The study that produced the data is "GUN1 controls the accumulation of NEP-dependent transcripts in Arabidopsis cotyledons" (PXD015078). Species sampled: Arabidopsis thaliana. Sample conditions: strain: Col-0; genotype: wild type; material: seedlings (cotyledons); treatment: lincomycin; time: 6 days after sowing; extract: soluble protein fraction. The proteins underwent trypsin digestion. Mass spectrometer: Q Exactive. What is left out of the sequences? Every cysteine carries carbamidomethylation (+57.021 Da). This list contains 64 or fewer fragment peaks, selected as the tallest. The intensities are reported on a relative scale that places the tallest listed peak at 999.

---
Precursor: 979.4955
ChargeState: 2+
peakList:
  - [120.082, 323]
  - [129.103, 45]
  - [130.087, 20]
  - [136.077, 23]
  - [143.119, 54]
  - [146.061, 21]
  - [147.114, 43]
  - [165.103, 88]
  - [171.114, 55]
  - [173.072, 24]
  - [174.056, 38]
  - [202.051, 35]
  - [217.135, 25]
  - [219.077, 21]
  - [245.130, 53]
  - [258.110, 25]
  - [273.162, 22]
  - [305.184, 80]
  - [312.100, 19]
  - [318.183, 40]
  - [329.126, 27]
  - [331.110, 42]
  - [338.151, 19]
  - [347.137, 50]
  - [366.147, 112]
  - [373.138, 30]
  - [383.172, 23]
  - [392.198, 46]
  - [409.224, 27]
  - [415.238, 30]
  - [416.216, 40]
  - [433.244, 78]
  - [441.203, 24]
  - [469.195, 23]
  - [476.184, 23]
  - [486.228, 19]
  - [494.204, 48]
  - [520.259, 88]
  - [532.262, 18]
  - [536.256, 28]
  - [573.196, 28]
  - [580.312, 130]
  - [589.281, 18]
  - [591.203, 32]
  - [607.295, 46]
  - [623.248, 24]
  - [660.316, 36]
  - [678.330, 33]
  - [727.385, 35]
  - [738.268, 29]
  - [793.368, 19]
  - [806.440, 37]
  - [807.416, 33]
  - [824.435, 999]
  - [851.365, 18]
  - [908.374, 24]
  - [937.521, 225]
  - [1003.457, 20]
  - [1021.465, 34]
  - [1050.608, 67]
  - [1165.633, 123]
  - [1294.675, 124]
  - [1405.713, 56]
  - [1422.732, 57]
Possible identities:
#1 GIFW[+31.9898]QEDIIPFFQSAK (prob. 0.90)
Modified residues: dioxidation on W4
Theoretical neutral mass: 1956.9622 Da
Precursor mass error: +7.3 ppm
Protein's organism: Arabidopsis thaliana
Measured neutral mass: 1956.976 Da
Fragment ions:
m/z 120.082: imm F
m/z 129.103: y1-H2O
m/z 130.087: y1-NH3
m/z 143.119: a2
m/z 147.114: y1
m/z 171.114: b2
m/z 217.135: int PF-CO
m/z 245.130: int PF
m/z 258.110: int QE
m/z 305.184: y3
m/z 318.183: b3
m/z 338.151: int FW[+31.9898]-CO
m/z 347.137: int W[+31.9898]Q
m/z 366.147: int FW[+31.9898]
m/z 373.138: int QED
m/z 392.198: int PFF
m/z 416.216: y4-NH3
m/z 433.244: y4
m/z 476.184: int W[+31.9898]QE
m/z 494.204: int FW[+31.9898]Q
m/z 520.259: int PFFQ
m/z 536.256: b4
m/z 580.312: y5
m/z 607.295: int IFW[+31.9898]Q
m/z 623.248: int FW[+31.9898]QE
m/z 678.330: int PFFQSA
m/z 727.385: y6
m/z 807.416: y7-NH3
m/z 824.435: y7
m/z 937.521: y8
m/z 1003.457: b8-H2O
m/z 1021.465: b8
m/z 1050.608: y9
m/z 1165.633: y10
m/z 1294.675: y11
m/z 1405.713: y12-NH3
m/z 1422.732: y12